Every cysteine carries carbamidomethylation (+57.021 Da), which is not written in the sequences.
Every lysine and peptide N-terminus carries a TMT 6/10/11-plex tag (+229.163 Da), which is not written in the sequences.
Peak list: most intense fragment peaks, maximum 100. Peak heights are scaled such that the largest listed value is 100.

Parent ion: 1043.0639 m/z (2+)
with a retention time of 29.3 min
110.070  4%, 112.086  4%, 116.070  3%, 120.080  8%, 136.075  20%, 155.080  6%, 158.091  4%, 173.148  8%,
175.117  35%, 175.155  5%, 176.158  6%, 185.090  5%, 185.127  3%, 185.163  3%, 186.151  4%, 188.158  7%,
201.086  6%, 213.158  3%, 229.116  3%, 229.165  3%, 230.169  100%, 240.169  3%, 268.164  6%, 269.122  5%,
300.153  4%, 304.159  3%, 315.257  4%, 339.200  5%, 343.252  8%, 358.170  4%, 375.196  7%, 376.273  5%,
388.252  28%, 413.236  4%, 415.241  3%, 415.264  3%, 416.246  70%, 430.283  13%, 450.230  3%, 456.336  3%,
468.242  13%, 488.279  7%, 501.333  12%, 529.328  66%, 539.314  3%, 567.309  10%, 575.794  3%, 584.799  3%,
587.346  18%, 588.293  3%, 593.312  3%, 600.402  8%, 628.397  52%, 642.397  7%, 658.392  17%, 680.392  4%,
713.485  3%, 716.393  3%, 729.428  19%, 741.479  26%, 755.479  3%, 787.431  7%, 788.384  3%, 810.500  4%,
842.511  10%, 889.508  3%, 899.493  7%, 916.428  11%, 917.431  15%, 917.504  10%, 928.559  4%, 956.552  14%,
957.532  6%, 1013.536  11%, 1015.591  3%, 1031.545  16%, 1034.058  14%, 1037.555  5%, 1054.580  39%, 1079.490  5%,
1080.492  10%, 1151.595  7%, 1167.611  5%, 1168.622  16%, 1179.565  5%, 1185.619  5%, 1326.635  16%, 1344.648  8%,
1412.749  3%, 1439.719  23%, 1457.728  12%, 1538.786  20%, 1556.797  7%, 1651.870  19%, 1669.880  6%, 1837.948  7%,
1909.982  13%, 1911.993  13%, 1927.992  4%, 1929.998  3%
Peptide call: not identified
Precursor neutral mass: 2084.113 Da

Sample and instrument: The protein sample was treated with trypsin for digestion. Spectra were acquired by HCD fragmentation.